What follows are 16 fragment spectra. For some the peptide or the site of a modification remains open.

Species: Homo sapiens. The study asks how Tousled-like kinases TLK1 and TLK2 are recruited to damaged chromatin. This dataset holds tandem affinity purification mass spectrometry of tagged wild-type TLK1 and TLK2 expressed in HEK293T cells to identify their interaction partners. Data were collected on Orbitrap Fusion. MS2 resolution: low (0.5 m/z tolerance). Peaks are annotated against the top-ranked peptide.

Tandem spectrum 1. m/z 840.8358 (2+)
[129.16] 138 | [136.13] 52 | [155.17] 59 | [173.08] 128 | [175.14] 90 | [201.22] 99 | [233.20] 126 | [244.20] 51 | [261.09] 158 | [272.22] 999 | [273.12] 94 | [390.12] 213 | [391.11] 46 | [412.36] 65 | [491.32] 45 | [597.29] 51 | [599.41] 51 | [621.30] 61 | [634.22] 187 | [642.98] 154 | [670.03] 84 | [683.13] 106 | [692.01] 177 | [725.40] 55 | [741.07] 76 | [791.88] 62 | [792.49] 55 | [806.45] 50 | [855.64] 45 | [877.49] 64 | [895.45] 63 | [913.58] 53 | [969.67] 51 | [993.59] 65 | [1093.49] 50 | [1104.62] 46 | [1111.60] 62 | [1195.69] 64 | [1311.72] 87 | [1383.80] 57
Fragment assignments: 175.14 = y1 +R, 272.22 = y2 +P, 1383.80 = y11, 741.07 = y12²⁺ +P, 201.22 = b2 +AE, 412.36 = y4-H3PO4, 621.30 = y5-NH3, 597.29 = y6-H3PO4, 725.40 = y7-H3PO4, 806.45 = y7-NH3, 993.59 = y9-H3PO4, 692.01 = y12-H3PO4²⁺, 1311.72 = b12-H3PO4, 173.08 = a2, 136.13 = immonium Y
Likeliest peptide: AEPYETS[Phospho]QGKGT[Phospho]PR
Confidence: possible, 40%
Not ruled out: AEPY[Phospho]ETSQGKGT[Phospho]PR - unlikely, 35%; AEPYET[Phospho]SQGKGT[Phospho]PR - unlikely, 25%
Protein's organism: Homo sapiens

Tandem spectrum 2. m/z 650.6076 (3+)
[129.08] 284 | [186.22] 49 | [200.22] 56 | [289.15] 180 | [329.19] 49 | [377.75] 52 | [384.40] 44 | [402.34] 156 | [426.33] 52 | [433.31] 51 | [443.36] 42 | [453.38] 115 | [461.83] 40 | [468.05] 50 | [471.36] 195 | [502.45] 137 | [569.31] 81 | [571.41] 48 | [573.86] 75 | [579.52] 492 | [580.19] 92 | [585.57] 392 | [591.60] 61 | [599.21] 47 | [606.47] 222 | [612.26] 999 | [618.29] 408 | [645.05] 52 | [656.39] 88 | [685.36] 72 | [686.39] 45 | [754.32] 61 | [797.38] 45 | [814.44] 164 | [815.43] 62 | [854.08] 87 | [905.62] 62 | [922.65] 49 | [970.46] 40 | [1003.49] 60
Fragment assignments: 289.15 = y3 +GGR, 402.34 = y4 +I, 569.31 = y5 +S[Phospho], 377.75 = y7²⁺ +GK, 200.22 = b2 +KA, 329.19 = b3 +E, 443.36 = b4 +N, 571.41 = b5 +Q, 685.36 = b6 +N, 814.44 = b7 +E, 471.36 = y5-H3PO4, 656.39 = y7-H3PO4, 426.33 = b4-NH3, 797.38 = b7-NH3, 970.46 = b9-H3PO4, 618.29 = precursor-H3PO4³⁺, 815.43 = b7 M+1
Likeliest peptide: KAENQNES[Phospho]SQGKS[Phospho]IGGR
Confidence: possible, 60%
Not ruled out: KAENQNESS[Phospho]QGKS[Phospho]IGGR - possible, 40%
Protein's organism: Homo sapiens

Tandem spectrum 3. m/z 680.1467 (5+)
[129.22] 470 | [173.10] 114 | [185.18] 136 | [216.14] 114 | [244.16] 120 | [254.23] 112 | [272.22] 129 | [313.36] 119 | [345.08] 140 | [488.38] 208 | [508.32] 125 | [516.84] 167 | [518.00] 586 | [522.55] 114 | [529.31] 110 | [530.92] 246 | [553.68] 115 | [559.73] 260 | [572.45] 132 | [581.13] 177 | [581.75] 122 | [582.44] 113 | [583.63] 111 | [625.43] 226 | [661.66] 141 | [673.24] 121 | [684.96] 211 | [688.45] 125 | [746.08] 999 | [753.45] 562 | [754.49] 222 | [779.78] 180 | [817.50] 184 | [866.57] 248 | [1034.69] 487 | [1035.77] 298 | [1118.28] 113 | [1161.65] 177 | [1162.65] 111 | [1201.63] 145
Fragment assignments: none made
Likeliest peptide: no reliable match

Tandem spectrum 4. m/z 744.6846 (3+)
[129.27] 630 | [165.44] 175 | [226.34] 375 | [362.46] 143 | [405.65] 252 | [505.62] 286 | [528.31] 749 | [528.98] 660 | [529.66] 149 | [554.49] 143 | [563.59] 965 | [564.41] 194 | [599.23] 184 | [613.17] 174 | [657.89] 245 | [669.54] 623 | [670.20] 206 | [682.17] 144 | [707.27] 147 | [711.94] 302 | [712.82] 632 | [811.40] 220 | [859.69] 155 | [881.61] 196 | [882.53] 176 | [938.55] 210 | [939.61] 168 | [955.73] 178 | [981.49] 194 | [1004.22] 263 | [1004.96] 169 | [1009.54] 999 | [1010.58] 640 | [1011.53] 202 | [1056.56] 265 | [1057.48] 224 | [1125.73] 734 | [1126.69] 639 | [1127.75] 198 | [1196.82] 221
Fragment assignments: none made
Likeliest peptide: unidentified

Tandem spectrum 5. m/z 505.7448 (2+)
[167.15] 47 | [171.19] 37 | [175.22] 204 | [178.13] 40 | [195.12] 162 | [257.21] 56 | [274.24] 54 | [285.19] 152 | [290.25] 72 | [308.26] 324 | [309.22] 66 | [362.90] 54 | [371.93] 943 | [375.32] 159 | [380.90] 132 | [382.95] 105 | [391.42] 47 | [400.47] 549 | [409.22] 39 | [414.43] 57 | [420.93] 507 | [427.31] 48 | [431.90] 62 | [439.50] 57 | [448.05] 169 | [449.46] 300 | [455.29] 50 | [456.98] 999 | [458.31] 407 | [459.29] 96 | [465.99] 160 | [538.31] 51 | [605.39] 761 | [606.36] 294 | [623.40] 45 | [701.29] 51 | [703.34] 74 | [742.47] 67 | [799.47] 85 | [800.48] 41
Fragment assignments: 175.22 = y1 +R, 274.24 = y2 +V, 375.32 = y3 +T, 703.34 = y5 +FT[Phospho], 420.93 = y6²⁺ +H, 449.46 = y7²⁺ +G, 171.19 = b2 +LG, 308.26 = b3 +H, 455.29 = b4 +F, 257.21 = y2-NH3, 458.31 = y4-H3PO4, 605.39 = y5-H3PO4, 742.47 = y6-H3PO4, 371.93 = y6-H3PO4²⁺, 799.47 = y7-H3PO4, 400.47 = y7-H3PO4²⁺, 290.25 = b3-H2O, 427.31 = a4, 456.98 = precursor-H3PO4²⁺, 459.29 = y4-H3PO4 M+1, 606.36 = y5-H3PO4 M+1, 800.48 = y7-H3PO4 M+1
Likeliest peptide: LGHFT[Phospho]TVR
Confidence: confident, 98%
Calculated monoisotopic mass: 1009.4746 Da
Intensity explained: 80%

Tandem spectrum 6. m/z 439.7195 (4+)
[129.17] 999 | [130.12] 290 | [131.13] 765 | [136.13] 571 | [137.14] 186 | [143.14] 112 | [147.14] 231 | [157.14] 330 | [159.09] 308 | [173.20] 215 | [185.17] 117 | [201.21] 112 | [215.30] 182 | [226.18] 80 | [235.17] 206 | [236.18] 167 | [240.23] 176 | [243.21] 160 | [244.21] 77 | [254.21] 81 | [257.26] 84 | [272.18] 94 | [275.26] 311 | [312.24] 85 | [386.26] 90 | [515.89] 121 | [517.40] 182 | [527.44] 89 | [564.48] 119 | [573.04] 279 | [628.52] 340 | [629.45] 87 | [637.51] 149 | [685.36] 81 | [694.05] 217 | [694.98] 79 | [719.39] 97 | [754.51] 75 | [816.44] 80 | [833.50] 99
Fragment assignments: 147.14 = y1 +K, 275.26 = y2 +K, 517.40 = y4 +LE, 719.39 = y6 +SD, 833.50 = y7 +N, 201.21 = b2 +IS, 272.18 = b3 +A, 129.17 = y1-H2O, 257.26 = y2-H2O, 386.26 = y3-H2O, 816.44 = y7-NH3, 573.04 = y10-H3PO4²⁺, 637.51 = y11-H3PO4²⁺, 694.05 = y12-H3PO4²⁺, 254.21 = b3-H2O, 173.20 = a2, 515.89 = y9-H3PO4²⁺ or y14-H3PO4³⁺
Likeliest peptide: ISALENS[Phospho]KNSDLEKK
Confidence: probable, 95%
Calculated monoisotopic mass: 1754.8452 Da
Intensity explained: 42%
Protein's organism: Homo sapiens

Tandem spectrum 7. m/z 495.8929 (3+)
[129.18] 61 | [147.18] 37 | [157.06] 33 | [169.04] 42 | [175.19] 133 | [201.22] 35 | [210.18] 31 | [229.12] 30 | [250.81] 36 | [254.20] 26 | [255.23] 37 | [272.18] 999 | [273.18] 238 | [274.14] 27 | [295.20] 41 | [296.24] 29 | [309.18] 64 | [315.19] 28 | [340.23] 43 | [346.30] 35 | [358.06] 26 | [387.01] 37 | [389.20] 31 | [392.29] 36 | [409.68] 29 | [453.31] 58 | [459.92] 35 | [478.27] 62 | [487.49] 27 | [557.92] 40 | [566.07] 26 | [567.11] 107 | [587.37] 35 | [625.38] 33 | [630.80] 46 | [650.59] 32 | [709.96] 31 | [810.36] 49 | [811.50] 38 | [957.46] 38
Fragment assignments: none made
Likeliest peptide: none found

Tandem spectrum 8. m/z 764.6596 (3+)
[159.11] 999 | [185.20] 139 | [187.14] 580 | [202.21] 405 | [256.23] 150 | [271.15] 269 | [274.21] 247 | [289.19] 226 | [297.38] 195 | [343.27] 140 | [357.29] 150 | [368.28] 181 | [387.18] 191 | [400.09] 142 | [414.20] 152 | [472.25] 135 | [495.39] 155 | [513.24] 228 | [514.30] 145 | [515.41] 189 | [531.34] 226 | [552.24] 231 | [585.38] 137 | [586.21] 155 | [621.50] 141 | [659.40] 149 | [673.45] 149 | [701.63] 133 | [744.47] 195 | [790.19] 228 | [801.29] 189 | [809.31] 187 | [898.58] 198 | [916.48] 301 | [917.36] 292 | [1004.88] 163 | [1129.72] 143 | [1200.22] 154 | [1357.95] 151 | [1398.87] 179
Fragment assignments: none made
Likeliest peptide: unidentified

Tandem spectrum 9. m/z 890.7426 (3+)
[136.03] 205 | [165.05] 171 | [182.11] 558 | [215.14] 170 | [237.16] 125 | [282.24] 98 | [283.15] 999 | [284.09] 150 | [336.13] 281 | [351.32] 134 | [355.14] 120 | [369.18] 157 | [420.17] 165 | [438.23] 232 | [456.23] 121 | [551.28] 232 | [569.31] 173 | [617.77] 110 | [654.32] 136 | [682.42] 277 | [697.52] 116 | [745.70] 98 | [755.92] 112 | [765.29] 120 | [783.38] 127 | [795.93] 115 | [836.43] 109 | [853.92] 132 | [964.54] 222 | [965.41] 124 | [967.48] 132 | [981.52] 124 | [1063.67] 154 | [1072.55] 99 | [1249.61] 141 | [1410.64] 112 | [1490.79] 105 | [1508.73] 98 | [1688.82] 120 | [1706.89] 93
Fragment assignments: none made
Likeliest peptide: no peptide assigned

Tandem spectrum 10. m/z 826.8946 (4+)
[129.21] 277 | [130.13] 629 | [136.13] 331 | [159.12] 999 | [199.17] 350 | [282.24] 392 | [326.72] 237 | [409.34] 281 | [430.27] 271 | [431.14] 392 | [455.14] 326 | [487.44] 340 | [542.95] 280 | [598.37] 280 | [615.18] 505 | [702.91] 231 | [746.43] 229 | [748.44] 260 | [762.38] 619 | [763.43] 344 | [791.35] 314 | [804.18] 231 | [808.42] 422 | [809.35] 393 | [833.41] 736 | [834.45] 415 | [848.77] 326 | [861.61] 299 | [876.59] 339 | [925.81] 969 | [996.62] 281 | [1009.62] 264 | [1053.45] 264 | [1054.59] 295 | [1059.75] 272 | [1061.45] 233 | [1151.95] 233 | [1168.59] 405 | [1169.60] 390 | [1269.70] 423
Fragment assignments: 487.44 = y4, 615.18 = y5 +Q, 762.38 = y6 +F, 833.41 = y7 +A, 996.62 = y8 +Y, 1053.45 = y9 +G, 1168.59 = y10 +D, 1269.70 = y11 +T, 455.14 = b4, 746.43 = b13²⁺, 861.61 = b15²⁺ +TE, 925.81 = b16²⁺ +Q, 129.21 = y1-H2O, 598.37 = y5-NH3, 876.59 = b16-H3PO4²⁺, 1009.62 = b17-H2O²⁺, 1059.75 = y18²⁺ or b18-H2O²⁺, 136.13 = immonium Y, 159.12 = immonium W, 763.43 = y6 M+1, 834.45 = y7 M+1
Likeliest peptide: LGHFT[Phospho]TVRHGASFTEQWTDGYAFQNLIK
Confidence: possible, 40%
Not ruled out: LGHFTT[Phospho]VRHGASFTEQWTDGYAFQNLIK - unlikely, 25%; LGHFTTVRHGAS[Phospho]FTEQWTDGYAFQNLIK - unlikely, 25%; LGHFTTVRHGASFT[Phospho]EQWTDGYAFQNLIK - unlikely, 5%
Protein's organism: Homo sapiens

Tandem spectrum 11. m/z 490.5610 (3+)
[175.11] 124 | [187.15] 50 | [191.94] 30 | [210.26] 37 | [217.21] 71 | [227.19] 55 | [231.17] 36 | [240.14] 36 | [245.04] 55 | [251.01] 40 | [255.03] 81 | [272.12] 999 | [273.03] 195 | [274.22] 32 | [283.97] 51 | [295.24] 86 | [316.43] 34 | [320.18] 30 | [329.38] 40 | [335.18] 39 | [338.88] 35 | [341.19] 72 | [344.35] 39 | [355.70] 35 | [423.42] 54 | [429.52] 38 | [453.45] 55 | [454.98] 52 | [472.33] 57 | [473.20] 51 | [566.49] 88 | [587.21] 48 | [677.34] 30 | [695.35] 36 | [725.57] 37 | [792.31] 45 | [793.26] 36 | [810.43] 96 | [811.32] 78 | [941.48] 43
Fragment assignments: none made
Likeliest peptide: unknown

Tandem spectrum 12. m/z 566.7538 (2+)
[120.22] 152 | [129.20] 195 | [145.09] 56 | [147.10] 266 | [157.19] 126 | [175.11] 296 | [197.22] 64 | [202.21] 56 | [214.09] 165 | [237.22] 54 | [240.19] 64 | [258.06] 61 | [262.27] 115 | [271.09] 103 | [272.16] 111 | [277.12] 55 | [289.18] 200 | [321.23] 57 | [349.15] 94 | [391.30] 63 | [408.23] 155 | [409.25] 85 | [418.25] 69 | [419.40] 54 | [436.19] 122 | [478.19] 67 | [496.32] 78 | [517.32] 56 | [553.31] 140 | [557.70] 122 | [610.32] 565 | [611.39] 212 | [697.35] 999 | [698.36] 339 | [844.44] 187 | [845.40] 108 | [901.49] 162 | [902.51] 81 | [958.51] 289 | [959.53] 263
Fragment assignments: 496.32 = y4, 845.40 = y7 +T[Phospho]AP, 958.51 = y8 +L, 321.23 = y2-NH3, 408.23 = y3-NH3, 478.19 = y4-H2O, 610.32 = b7-H3PO4, 697.35 = b8-H3PO4, 147.10 = a2, 157.19 = y1-H2O or b2-H2O, 175.11 = b2 or y1, 557.70 = precursor-H2O²⁺, 611.39 = b7-H3PO4 M+1, 698.36 = b8-H3PO4 M+1
Likeliest peptide: SSLT[Phospho]APASYR
Confidence: possible, 40%
Not ruled out: S[Phospho]SLTAPASYR - unlikely, 30%; SS[Phospho]LTAPASYR - unlikely, 20%; SSLTAPAS[Phospho]YR - unlikely, 5%

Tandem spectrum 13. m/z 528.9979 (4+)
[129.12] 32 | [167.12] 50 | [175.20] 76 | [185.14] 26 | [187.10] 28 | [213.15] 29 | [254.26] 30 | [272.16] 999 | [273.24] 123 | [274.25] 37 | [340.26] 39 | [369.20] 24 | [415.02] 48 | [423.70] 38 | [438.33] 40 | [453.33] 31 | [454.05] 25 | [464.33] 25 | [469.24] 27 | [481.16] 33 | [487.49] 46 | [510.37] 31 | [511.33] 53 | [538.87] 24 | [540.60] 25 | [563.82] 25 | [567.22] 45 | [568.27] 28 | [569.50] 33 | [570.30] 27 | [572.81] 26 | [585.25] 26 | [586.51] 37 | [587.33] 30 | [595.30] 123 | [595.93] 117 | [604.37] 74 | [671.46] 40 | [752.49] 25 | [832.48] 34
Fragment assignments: none made
Likeliest peptide: unknown

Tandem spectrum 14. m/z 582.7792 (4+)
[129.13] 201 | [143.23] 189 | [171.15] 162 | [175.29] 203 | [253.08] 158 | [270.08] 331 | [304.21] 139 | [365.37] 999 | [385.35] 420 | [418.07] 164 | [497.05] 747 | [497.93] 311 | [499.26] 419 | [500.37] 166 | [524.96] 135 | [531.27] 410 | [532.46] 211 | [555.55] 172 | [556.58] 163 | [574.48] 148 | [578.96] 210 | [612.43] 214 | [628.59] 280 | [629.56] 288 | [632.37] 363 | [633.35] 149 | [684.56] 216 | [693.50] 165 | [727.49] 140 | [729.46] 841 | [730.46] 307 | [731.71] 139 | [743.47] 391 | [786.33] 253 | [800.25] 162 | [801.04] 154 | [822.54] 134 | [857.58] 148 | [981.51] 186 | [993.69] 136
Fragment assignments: none made
Likeliest peptide: none found

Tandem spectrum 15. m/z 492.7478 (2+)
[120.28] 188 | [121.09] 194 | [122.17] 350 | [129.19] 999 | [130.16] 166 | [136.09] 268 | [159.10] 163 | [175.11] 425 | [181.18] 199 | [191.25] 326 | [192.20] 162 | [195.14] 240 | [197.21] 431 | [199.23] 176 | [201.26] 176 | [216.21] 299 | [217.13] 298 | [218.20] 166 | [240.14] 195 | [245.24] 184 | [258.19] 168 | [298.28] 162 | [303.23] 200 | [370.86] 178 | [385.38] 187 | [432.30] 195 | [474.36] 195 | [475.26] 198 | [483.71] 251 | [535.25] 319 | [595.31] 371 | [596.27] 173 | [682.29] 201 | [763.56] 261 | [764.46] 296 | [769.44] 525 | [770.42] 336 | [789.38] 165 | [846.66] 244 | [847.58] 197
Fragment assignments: 175.11 = y1 +R, 769.44 = y6, 385.38 = y6²⁺, 216.21 = b2 +KS, 303.23 = y2 or b3, 682.29 = y5 or b6, 483.71 = precursor-H2O²⁺, 770.42 = y6 M+1
Likeliest peptide: KSSTPT[Phospho]KR
Confidence: possible, 45%
Not ruled out: KSST[Phospho]PTKR - unlikely, 15%; SQSFFAAAR - unlikely, 10%

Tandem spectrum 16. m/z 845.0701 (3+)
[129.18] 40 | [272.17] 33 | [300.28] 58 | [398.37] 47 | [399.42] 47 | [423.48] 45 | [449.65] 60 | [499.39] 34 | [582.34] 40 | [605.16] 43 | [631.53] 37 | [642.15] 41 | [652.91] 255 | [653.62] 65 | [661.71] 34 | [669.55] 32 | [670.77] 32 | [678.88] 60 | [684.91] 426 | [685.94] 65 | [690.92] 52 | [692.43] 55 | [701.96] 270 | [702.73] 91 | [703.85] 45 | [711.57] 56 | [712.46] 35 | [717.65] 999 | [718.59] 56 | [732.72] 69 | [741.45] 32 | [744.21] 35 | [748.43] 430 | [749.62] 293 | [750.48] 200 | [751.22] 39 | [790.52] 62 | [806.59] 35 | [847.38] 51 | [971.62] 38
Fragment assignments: none made
Likeliest peptide: unassigned